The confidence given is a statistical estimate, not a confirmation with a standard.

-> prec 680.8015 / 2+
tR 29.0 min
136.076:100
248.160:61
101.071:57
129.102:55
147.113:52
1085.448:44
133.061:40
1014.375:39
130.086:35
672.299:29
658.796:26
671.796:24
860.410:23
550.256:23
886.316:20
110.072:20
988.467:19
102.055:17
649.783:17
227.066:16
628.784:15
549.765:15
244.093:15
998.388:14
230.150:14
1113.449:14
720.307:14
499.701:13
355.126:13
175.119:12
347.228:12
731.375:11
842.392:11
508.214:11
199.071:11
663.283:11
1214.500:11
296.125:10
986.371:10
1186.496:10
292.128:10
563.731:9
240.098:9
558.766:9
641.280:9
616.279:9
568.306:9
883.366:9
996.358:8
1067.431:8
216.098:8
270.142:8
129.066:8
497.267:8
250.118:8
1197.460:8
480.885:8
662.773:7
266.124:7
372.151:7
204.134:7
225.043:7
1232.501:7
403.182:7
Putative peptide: no confident match

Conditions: Material from Drosophila melanogaster was analysed. The enzyme used for digestion was trypsin. Instrument: Q Exactive, HCD.